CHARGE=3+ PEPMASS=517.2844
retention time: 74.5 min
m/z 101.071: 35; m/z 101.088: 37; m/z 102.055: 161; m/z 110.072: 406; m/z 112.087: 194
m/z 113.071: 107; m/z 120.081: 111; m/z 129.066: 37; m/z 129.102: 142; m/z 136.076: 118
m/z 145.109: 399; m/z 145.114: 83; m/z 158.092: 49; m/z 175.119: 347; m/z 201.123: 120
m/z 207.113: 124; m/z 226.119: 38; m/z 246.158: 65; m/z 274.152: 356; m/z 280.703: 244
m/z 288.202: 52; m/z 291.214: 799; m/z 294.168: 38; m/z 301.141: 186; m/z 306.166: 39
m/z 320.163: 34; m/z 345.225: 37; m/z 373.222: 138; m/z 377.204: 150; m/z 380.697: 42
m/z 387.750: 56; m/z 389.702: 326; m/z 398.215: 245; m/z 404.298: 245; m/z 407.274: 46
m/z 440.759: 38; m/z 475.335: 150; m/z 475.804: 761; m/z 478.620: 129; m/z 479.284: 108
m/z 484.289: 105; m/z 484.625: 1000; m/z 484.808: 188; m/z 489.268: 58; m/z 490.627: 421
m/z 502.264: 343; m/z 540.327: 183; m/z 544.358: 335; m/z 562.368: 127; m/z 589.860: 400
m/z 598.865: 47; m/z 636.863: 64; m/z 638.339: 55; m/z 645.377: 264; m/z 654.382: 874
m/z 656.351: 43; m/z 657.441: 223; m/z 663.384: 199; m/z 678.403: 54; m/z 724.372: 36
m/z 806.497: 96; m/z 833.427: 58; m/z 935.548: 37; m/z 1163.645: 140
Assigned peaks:
m/z 102.055: Imm-E
m/z 110.072: Imm-H
m/z 112.087: Imm-R-NH3
m/z 145.109: cleaved tag
m/z 246.158: a1
m/z 274.152: b1
m/z 291.214: y1
m/z 294.168: int. HR
m/z 320.163: b4 2+
m/z 345.225: a2
m/z 373.222: b2
m/z 389.702: b5-NH3 2+
m/z 398.215: b5 2+
m/z 404.298: y2
m/z 407.274: y6-H3PO4 2+
m/z 475.335: y3
m/z 475.804: y7-H3PO4 2+
m/z 484.625: p-H3PO4 3+
m/z 489.268: b7-H3PO4 2+
m/z 502.264: b3
m/z 540.327: y8-H3PO4 2+
m/z 544.358: y4-H3PO4
m/z 589.860: y9-H3PO4 2+
m/z 657.441: y5-H3PO4
Peptide matches:
* (+144.10)-EVEHRLS(+79.97)ALK(+144.10)	0.99
Modified residues: an iTRAQ 4-plex tag on the N-terminus, phosphorylation on S7 and an iTRAQ 4-plex tag on K10 | Formula: C59[13C]6H113N18[15N]2O21P | Calculated mass: 1548.8269 Da | Precursor mass error: +2.9 ppm | Bond coverage: 8 of 9 | Source protein: Immunoglobulin-binding protein 1 (Igbp1, Q61249) | Protein positions: 168-177 | Organism: Mus musculus | Neutral mass: 1548.831 Da

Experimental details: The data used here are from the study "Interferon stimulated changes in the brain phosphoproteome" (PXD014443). This one is from Mus musculus. Sample conditions: material: primary astrocytes; extract: singly phosphorylated peptides; fraction: 2. Enzyme used for proteolysis: trypsin. The instrument used was Q Exactive.